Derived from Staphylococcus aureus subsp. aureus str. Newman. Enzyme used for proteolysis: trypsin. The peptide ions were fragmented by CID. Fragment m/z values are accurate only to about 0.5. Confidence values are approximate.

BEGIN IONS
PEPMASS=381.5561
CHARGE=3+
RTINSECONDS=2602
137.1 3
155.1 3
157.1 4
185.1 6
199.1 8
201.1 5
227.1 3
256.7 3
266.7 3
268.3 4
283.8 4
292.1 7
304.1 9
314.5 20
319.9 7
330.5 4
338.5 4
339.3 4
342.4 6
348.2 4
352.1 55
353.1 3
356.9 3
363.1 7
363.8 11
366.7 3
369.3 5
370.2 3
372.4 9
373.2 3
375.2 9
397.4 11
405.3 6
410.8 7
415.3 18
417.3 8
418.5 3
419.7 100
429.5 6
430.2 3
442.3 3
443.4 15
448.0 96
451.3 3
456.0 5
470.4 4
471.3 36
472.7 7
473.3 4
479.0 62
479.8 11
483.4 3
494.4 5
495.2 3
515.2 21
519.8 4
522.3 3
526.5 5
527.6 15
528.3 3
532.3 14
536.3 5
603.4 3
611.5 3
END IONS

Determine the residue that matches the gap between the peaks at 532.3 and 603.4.
Spacing 71.1 -> alanine (A), residue mass 71.0.

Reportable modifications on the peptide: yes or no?
None.

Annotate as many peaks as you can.
304.1 y2; 417.3 y3; 532.3 y4; 603.4 y5; 483.4 b4; 611.5 b6; 363.8 b7 2+; 352.1 b3-H2O; 515.2 y9 2+ or y4-NH3; 353.1 b3-H2O isotope

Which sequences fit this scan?
LKQLGADIER [high]